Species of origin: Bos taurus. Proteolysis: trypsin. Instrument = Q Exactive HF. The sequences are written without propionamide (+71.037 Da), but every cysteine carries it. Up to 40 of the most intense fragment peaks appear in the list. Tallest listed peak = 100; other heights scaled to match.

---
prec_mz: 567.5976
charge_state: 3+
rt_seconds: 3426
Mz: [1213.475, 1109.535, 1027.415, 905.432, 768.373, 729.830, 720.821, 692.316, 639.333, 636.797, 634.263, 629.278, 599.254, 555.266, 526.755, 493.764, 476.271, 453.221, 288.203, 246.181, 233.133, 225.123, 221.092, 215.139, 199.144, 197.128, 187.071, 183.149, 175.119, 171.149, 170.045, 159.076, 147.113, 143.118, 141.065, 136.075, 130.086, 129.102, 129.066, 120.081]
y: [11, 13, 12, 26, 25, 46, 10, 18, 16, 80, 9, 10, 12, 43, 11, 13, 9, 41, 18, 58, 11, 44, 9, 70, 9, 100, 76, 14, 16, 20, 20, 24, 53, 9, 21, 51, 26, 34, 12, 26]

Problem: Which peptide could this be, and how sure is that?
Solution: ELGEYGFHEYTEVK
Match probability: 0.99
Also possible: none close

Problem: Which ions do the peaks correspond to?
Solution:
- imm F, 120.081
- y1-H2O, 129.102
- y1-NH3, 130.086
- imm Y, 136.075
- y1, 147.113
- internal-GE-CO, 159.076
- internal-GE, 187.071
- a2, 215.139
- internal-YG, 221.092
- b2-H2O, 225.123
- y2, 246.181
- y7^2, 453.221
- y4, 476.271
- y8^2, 526.755
- y9^2, 555.266
- y10^2, 636.797
- y5, 639.333
- y11-H2O^2, 692.316
- y12-H2O^2, 720.821
- y12^2, 729.830
- y6, 768.373
- y7, 905.432